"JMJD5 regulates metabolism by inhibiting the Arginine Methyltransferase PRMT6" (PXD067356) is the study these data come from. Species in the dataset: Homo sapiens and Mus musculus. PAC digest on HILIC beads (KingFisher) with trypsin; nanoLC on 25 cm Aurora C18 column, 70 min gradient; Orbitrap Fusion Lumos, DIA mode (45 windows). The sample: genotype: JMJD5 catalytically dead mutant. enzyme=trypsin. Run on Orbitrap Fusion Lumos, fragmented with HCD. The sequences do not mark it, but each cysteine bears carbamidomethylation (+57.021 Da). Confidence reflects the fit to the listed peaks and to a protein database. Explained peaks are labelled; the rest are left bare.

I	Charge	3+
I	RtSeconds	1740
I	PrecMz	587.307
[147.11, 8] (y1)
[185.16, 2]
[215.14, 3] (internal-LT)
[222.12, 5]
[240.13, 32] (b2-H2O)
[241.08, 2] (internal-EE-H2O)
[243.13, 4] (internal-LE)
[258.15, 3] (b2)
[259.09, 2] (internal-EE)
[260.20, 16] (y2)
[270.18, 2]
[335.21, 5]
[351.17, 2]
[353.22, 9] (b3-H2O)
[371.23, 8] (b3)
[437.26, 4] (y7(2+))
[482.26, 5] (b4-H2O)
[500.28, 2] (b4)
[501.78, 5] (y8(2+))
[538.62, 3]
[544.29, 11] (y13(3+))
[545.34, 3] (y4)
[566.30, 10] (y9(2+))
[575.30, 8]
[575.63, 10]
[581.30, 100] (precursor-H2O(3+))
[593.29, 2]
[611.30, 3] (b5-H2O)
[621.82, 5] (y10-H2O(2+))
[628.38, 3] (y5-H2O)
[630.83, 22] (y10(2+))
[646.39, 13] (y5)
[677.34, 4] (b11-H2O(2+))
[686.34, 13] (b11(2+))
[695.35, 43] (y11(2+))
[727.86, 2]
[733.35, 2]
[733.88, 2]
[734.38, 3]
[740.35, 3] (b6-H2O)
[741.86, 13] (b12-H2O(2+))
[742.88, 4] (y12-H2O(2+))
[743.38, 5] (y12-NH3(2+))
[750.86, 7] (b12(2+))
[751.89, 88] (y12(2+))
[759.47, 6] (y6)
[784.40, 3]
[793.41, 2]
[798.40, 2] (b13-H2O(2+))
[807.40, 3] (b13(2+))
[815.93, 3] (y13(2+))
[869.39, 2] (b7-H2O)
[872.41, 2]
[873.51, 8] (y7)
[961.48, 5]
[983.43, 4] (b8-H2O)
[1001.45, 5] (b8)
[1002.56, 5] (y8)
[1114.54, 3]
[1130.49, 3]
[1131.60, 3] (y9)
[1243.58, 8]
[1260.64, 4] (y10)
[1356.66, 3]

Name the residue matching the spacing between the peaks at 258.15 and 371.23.
Taking the difference yields 113.08, in agreement with leucine or isoleucine (L/I), residue mass 113.08.

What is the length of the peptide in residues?
14 residues.

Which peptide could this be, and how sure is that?
EKLEEEENLTRELK, 0.99